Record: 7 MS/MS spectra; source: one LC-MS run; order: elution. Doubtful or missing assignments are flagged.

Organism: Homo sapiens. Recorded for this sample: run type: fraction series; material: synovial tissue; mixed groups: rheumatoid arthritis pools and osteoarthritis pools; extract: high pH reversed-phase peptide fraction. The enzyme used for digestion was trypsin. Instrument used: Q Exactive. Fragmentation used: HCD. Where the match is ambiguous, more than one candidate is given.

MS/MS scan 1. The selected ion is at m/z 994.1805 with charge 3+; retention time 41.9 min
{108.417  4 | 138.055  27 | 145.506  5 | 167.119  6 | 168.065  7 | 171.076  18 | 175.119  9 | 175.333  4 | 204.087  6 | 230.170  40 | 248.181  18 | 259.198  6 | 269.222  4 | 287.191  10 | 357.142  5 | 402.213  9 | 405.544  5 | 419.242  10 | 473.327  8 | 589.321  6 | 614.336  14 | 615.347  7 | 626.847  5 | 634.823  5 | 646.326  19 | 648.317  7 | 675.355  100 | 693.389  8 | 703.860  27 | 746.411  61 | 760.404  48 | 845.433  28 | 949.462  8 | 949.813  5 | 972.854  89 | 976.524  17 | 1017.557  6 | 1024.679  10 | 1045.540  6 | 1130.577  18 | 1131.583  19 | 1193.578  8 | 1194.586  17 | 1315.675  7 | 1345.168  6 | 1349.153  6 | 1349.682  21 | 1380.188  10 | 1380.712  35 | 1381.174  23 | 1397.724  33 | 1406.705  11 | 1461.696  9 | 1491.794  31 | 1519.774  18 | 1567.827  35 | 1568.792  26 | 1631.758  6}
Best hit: (+229.16)-GPP(+15.99)GRP(+15.99)GLP(+15.99)GADGLP(+15.99)GPP(+15.99)GTM(+15.99)LMLPFR [35%]; alternatively another sequence or form [65%]
Marked peaks:
175.119  y1
419.242  y3
1194.586  y10
646.326  y11^2
1461.696  y13
287.191  b1
1349.682  b12
675.355  b12^2
1406.705  b13
703.860  b13^2
1519.774  b14
760.404  b14^2
845.433  b16^2
402.213  y3-17
1397.724  y13-64
1567.827  y15-64
693.389  b5-17
976.524  b8-17
259.198  a1
1491.794  a14
230.170  tag ion

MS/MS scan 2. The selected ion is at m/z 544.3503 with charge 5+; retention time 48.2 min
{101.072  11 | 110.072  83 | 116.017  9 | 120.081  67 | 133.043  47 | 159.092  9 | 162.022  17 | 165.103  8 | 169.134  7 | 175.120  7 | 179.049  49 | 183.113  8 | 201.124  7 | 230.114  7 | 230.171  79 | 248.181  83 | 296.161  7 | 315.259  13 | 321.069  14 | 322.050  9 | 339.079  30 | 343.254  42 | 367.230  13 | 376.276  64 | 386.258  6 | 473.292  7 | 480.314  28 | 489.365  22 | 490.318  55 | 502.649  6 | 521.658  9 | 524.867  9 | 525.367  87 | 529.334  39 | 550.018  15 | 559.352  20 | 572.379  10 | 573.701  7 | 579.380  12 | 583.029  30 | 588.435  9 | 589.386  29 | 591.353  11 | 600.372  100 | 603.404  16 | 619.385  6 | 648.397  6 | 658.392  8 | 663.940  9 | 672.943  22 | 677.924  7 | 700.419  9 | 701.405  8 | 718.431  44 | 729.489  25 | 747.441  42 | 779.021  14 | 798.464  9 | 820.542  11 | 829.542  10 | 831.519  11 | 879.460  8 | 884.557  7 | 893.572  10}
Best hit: (+229.16)-HIVLK(+229.16)PPTIVTQVIEVNK(+229.16) selected as M+2 [99%]
Marked peaks:
376.276  y1
490.318  y2
589.386  y3
718.431  y4
831.519  y5
367.230  b1
480.314  b2
579.380  b3
525.367  b5^2
672.943  b8^2
729.489  b9^2
779.021  b10^2
829.542  b11^2
893.572  b12^2
473.292  y2-17
700.419  y4-18
701.405  y4-17
663.940  b8-18^2
820.542  b11-18^2
884.557  b12-18^2
296.161  int. PPT
101.072  immonium Q
110.072  immonium H
230.171  tag ion

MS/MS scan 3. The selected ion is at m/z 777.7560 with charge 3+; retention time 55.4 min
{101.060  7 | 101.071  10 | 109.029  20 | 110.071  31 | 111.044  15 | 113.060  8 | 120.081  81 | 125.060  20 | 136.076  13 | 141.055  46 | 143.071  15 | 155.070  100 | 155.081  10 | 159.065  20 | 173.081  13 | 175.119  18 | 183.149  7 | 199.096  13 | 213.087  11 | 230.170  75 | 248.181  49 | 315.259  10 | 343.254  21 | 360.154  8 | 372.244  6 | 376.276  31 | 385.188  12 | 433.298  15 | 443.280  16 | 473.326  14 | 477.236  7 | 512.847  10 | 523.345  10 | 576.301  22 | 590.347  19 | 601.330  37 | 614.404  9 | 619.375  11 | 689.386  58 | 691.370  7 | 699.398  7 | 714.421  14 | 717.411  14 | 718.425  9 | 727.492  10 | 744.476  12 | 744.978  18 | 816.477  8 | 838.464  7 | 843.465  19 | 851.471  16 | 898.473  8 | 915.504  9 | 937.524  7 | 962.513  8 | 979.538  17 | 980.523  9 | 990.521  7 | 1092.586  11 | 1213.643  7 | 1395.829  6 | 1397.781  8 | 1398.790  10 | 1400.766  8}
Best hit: (+229.16)-LSWTVAQGPFDSFVVQYR selected as M+2 [35%]; alternatively another sequence or form [65%]
Marked peaks:
175.119  y1
898.473  y7
343.254  b1
717.411  b4
816.477  b5
699.398  b4-18
315.259  a1
101.071  immonium Q
120.081  immonium F
136.076  immonium Y
230.170  tag ion

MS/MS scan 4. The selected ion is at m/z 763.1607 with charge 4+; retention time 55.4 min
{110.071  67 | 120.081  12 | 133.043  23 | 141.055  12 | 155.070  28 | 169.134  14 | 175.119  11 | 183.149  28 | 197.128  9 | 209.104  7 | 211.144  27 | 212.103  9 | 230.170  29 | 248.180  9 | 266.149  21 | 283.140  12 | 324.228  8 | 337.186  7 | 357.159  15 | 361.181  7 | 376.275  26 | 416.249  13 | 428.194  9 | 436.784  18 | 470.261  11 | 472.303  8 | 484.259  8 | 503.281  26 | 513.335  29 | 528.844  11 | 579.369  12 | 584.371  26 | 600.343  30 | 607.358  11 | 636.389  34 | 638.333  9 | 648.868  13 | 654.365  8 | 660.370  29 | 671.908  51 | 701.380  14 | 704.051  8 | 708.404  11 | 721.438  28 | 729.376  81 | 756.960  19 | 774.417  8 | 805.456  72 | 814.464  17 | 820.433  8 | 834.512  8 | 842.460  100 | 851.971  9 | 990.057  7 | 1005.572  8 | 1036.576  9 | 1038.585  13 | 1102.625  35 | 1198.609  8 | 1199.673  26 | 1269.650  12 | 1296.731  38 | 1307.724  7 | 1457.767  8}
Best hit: (+229.16)-WSPELPVC(+57.02)APIIC(+57.02)PPPSIPTFATLR selected as M+1 [99%]
Marked peaks:
175.119  y1
607.358  y5
708.404  y6
805.456  y7
1005.572  y9
1102.625  y10
1199.673  y11
1296.731  y12
648.868  y12^2
416.249  b1
503.281  b2
729.376  b4
842.460  b5
1038.585  b7
1198.609  b8
1269.650  b9
701.380  a4
814.464  a5
169.134  int. PV-28
183.149  int. LP-28
197.128  int. PV
211.144  int. LP
324.228  int. PII
357.159  int. PVC(+57.02)
428.194  int. PVC(+57.02)A
484.259  int. PIIC(+57.02)
638.333  int. PVC(+57.02)API
120.081  immonium F
133.043  immonium C(cam)
230.170  tag ion

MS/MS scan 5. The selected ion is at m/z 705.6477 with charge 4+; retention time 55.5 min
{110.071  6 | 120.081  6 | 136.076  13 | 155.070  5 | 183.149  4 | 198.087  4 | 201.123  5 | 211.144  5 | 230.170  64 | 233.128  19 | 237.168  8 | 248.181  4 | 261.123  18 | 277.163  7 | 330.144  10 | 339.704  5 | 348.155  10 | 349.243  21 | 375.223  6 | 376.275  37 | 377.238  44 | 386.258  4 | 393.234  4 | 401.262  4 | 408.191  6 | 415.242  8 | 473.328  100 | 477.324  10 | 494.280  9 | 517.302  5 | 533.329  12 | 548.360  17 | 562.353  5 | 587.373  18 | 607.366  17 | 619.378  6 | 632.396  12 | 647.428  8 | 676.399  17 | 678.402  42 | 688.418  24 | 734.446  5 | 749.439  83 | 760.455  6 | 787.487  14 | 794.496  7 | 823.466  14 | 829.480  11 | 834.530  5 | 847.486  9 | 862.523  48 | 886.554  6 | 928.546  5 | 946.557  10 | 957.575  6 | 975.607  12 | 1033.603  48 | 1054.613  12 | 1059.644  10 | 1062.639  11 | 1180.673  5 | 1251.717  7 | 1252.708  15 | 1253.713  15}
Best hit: (+229.16)-YTIAALLSPYSYSTTAVVTNPK(+229.16) selected as M+1 [99%]
Marked peaks:
376.275  y1
473.328  y2
237.168  y2^2
587.373  y3
688.418  y4
787.487  y5
886.554  y6
393.234  b1
494.280  b2
607.366  b3
678.402  b4
749.439  b5
862.523  b6
975.607  b7
1062.639  b8
834.530  a6
201.123  int. LS
233.128  int. PY-28
261.123  int. PY
330.144  int. SPY-18
348.155  int. SPY
136.076  immonium Y
230.170  tag ion

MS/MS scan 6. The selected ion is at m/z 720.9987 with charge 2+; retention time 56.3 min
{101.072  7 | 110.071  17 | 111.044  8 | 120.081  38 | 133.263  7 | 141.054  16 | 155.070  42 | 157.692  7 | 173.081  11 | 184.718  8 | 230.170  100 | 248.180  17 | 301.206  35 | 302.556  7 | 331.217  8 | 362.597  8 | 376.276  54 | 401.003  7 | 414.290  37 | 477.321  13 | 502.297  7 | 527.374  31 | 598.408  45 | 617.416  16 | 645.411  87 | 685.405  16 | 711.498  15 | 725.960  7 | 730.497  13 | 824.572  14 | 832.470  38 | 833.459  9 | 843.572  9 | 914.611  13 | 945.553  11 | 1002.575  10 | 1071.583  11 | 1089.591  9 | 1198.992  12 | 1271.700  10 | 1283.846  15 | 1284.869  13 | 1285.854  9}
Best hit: (+229.16)-ALLALLQLK(+229.16) [99%]
Marked peaks:
376.276  y1
617.416  y3
730.497  y4
843.572  y5
914.611  y6
301.206  b1
414.290  b2
527.374  b3
598.408  b4
711.498  b5
824.572  b6
101.072  immonium Q
230.170  tag ion

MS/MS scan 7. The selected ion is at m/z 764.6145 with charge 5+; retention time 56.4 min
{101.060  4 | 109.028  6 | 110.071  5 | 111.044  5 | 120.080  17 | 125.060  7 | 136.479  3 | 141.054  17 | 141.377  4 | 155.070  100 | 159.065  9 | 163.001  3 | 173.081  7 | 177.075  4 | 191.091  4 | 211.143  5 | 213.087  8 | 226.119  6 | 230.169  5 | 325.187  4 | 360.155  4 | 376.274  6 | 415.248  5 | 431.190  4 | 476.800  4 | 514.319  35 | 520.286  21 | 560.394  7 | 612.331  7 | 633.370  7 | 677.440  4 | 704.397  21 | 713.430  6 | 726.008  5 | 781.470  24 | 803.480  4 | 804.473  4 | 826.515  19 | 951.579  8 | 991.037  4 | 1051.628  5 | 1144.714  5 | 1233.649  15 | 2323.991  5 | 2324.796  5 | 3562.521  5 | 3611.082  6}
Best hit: (+229.16)-GGAVPIGIGIGNADITEMQTISFIPDFAVAIPTFR selected as M+1 [80%]; alternatively (+229.16)-GGAVPIGIGIGN(+0.98)ADITEMQTISFIPDFAVAIPTFR [5%]
Deamidation and a 13C precursor both add about 1 Da.
Marked peaks (first sequence):
520.286  y4
633.370  y5
704.397  y6
803.480  y7
1233.649  y11
415.248  b3
514.319  b4
781.470  b7
951.579  b9
325.187  int. GAVP
360.155  int. PDF
431.190  int. PDFA
120.080  immonium F
230.169  tag ion